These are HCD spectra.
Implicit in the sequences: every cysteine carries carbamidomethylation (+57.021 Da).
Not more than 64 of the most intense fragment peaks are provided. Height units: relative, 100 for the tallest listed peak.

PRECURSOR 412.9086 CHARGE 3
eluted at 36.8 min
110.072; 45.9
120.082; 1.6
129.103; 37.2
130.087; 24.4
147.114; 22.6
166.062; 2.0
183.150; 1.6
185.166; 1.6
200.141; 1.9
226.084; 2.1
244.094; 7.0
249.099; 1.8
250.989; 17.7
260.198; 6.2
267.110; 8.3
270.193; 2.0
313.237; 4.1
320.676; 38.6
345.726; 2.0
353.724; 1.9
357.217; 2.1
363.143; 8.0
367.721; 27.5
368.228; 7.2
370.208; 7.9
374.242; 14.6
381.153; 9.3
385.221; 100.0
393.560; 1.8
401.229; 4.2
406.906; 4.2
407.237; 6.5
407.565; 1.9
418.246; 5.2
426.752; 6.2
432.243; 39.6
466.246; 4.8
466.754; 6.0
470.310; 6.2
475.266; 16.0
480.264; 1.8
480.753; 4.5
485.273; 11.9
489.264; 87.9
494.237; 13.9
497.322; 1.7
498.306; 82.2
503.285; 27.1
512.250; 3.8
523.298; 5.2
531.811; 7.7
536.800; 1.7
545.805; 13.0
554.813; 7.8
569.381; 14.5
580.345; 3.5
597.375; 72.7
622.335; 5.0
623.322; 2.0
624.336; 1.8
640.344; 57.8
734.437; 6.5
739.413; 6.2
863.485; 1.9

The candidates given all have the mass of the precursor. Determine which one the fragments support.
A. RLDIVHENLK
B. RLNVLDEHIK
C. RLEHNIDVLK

Option A.

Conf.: 99%
Peaks accounted for: y1 (147.11) | y2 (260.20) | y3 (374.24) | y4 (503.29) | y5 (640.34) | y5²⁺ (320.68) | y6 (739.41) | y6²⁺ (370.21) | y7²⁺ (426.75) | b2 (270.19) | b3 (385.22) | b4 (498.31) | b5 (597.38) | b6 (734.44) | b6²⁺ (367.72) | b7 (863.49) | b7²⁺ (432.24) | b8²⁺ (489.26) | b9²⁺ (545.81) | y1-H2O (129.10) | y1-NH3 (130.09) | y3-NH3 (357.22) | y4-H2O (485.27) | y5-H2O (622.34) | y5-NH3 (623.32) | b5-NH3 (580.35) | b8-H2O²⁺ (480.26) | b8-NH3²⁺ (480.75) | b9-H2O²⁺ (536.80) | a4 (470.31) | a5 (569.38) | precursor-H2O³⁺ (406.91) | precursor-NH3³⁺ (407.24) | internal EN-H2O (226.08) | internal EN (244.09) | internal HE-H2O (249.10) | internal HE (267.11) | internal HEN-H2O (363.14) | internal HEN (381.15) | internal HENL (494.24) | immonium H (110.07)